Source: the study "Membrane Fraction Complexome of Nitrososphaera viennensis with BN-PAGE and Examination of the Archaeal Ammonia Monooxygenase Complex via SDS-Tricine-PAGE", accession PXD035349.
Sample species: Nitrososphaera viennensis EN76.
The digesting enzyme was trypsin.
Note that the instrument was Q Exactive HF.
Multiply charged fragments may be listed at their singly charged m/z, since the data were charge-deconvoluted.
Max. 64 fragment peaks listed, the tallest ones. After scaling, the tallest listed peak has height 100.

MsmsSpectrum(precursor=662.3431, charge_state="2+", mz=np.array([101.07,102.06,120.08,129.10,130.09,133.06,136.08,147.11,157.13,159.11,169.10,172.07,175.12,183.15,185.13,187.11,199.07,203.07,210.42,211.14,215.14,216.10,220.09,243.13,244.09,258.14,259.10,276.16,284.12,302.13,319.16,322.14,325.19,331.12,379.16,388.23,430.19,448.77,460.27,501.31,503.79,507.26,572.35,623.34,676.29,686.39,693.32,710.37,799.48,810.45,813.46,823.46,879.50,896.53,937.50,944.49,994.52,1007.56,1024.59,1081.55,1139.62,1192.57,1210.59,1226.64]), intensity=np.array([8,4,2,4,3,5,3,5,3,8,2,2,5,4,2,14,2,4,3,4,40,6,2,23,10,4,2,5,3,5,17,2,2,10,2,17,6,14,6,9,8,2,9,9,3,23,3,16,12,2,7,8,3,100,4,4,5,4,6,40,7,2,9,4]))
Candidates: {"IESGNLSYAIEK": "near certain"}
Formula: C58H94N14O21 | Monoisotopic mass: 1322.6718 Da | Mass error: -0.1 ppm | Source protein: histidine kinase (NVIE_005590, A0A060HDF3) | Location: 395-406 | Protein's organism: Nitrososphaera viennensis | Observed mass: 1322.672 Da | Order taken from the database: A9-I10
Fragment ions: 102.06 (E immonium); 129.10 (y1-H2O); 130.09 (y1-NH3); 136.08 (Y immonium); 147.11 (y1); 215.14 (a2); 243.13 (b2); 258.14 (y2-H2O); 259.10 (internal SGN); 276.16 (y2); 322.14 (internal SYA); 460.27 (y4); 623.34 (y5); 710.37 (y6); 823.46 (y7); 937.50 (y8); 994.52 (y9); 1081.55 (y10); 1210.59 (y11)